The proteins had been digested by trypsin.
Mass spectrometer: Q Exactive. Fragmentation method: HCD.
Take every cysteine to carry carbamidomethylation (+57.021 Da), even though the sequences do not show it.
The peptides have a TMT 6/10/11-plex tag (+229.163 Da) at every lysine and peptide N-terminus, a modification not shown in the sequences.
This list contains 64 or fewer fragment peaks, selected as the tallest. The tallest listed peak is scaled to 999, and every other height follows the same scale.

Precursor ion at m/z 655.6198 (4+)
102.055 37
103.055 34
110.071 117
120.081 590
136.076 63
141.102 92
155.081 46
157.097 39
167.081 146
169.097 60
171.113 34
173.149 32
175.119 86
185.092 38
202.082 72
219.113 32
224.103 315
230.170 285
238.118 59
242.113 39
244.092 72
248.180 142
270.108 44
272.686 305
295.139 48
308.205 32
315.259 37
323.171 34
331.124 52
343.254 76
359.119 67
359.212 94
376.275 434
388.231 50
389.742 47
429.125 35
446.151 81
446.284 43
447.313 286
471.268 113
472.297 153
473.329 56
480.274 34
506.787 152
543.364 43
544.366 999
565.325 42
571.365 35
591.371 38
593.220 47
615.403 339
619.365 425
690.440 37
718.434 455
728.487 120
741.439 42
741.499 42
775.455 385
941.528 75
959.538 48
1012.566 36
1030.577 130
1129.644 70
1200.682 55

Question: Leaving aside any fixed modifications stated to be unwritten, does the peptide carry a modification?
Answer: No, none.

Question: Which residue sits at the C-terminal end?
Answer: Lysine, K.

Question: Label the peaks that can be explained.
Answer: y(1) (376.275), y(2) (447.313), y(3) (544.366), y(3)(2+) (272.686), y(4) (615.403), y(4)(2+) (308.205), y(5) (728.487), b(1) (359.212), b(2) (472.297), b(3) (619.365), b(4) (718.434), b(5) (775.455), b(7) (959.538), b(8) (1030.577), b(9) (1129.644), b(10) (1200.682), b(7)-H2O (941.528), b(8)-H2O (1012.566), a(3) (591.371), a(4) (690.440), int AP-CO (141.102), int GP (155.081), int VG (157.097), int PS-H2O (167.081), int AP (169.097), int AV (171.113), int PS (185.092), int SN (202.082), int AF (219.113), int GPS-H2O (224.103), int GPS (242.113), int NE (244.092), int SNE (331.124), int NED (359.119), int SNED (446.151), imm. E (102.055), imm. F (120.081), intact tag (230.170)

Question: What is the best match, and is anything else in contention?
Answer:
- ELFVGPSAVAFSNEDVIAPAK, probability 0.99

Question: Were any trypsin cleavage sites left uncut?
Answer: None were missed.